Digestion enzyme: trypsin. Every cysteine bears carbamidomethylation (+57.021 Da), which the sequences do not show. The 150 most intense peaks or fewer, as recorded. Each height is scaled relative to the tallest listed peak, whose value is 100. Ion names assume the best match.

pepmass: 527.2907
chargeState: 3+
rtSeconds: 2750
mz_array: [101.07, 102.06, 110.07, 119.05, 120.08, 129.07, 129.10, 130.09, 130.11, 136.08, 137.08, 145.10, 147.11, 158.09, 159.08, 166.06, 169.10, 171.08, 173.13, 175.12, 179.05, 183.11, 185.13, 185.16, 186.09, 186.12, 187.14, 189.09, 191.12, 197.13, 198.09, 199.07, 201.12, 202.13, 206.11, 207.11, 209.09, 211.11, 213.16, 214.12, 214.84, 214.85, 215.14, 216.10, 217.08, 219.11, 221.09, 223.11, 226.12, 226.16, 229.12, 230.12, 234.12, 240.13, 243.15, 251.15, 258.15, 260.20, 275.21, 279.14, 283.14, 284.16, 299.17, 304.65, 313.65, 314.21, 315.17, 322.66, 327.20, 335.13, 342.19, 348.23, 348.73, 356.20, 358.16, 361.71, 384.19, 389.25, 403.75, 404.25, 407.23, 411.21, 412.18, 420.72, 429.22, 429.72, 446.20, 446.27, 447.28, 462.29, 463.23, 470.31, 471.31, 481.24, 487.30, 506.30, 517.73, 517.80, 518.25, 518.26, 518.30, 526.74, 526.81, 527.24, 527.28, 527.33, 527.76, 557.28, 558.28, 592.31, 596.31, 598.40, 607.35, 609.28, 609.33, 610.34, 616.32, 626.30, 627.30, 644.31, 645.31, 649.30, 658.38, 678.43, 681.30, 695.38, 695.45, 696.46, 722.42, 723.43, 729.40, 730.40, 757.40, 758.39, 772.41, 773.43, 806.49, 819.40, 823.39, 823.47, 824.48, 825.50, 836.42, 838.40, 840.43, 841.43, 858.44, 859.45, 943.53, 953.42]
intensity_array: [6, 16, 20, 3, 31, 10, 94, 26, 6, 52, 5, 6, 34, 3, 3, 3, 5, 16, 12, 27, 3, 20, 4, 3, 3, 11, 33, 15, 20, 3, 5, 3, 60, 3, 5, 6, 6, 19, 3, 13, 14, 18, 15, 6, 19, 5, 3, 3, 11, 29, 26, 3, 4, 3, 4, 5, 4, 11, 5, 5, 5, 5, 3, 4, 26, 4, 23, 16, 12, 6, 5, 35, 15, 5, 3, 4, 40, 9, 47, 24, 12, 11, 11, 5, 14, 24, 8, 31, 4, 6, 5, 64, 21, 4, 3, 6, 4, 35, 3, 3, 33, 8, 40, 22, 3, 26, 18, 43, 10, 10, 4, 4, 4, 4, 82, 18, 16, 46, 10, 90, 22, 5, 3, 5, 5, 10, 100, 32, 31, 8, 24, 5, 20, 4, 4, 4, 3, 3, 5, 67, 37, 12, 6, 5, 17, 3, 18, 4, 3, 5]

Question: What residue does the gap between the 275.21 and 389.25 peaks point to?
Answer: The separation is 114.04, consistent with asparagine (N) at residue mass 114.04.

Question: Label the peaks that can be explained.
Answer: {"101.07": "imm(Q)", "129.10": "y(1)-18", "130.09": "y(1)-17", "130.11": "y(1)-18 13C", "136.08": "imm(Y)", "137.08": "imm(Y) 13C", "147.11": "y(1)", "206.11": "b(4)-18^2", "275.21": "y(2)", "279.14": "b(5)^2", "313.65": "b(6)-18^2", "322.66": "b(6)^2", "335.13": "internal YGN", "342.19": "b(3)", "361.71": "y(6)^2", "389.25": "y(3)", "411.21": "b(4)-18", "420.72": "b(8)-18^2", "429.22": "b(4)", "429.72": "b(8)^2", "446.27": "y(4)", "447.28": "y(4) 13C", "463.23": "internal YGNK", "557.28": "b(5)", "558.28": "b(5) 13C", "592.31": "y(5)-17", "596.31": "b(11)^2", "609.33": "y(5)", "610.34": "y(5) 13C", "616.32": "a(6)", "626.30": "b(6)-18", "627.30": "b(6)-18 13C", "644.31": "b(6)", "645.31": "b(6) 13C", "722.42": "y(6)", "723.43": "y(6) 13C", "729.40": "a(7)", "730.40": "a(7) 13C", "757.40": "b(7)", "758.39": "b(7) 13C", "823.47": "y(7)", "840.43": "b(8)-18", "841.43": "b(8)-18 13C", "858.44": "b(8)", "859.45": "b(8) 13C"}

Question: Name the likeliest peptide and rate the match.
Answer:
  RNASQSITIYGNKK (99%)